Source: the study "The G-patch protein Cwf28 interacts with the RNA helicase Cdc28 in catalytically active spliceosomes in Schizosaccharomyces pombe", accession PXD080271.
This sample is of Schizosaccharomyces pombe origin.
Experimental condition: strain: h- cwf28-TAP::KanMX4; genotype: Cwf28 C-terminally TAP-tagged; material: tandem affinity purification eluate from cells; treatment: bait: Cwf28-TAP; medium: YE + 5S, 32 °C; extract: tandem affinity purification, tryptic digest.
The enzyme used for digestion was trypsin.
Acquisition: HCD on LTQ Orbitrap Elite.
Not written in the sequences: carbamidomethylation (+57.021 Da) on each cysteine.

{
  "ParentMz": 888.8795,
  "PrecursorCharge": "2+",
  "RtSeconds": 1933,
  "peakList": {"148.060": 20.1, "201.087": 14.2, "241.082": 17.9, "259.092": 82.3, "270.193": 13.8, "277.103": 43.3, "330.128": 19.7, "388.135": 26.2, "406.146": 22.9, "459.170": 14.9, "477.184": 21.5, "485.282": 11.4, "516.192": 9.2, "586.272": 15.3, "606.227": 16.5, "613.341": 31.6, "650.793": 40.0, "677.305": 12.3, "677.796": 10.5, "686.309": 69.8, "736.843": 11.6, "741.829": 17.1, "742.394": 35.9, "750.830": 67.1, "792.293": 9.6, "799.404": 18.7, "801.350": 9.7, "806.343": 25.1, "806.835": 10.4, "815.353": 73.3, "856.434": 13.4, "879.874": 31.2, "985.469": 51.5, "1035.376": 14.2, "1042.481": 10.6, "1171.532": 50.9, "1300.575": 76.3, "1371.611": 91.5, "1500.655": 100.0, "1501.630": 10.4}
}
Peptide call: LRSQQEGGEGEEAEEE, 99%
Chemical formula: C69H109N21O34
Theoretical neutral mass: 1775.7446 Da
Error: -0.1 ppm
Explained intensity: 92%
Source protein: Small ribosomal subunit protein uS4B (rps902, O59675)
Organism: Schizosaccharomyces pombe
Ion assignments:
ion	m/z
y(1)	148.060
y(2)	277.103
y(3)	406.146
y(4)	477.184
y(5)	606.227
y(7)	792.293
y(10)	1035.376
b(2)	270.193
b(4)	485.282
b(5)	613.341
b(7)	799.404
b(8)	856.434
b(9)	985.469
b(10)	1042.481
b(11)	1171.532
b(11)++	586.272
b(12)	1300.575
b(12)++	650.793
b(13)	1371.611
b(13)++	686.309
b(14)	1500.655
b(14)++	750.830
b(15)++	815.353
y(2)-H2O	259.092
y(3)-H2O	388.135
y(4)-H2O	459.170
b(13)-H2O++	677.305
b(13)-NH3++	677.796
b(14)-H2O++	741.829
b(15)-H2O++	806.343
b(15)-NH3++	806.835
parent-H2O++	879.874
int(EA)	201.087
int(EEA)	330.128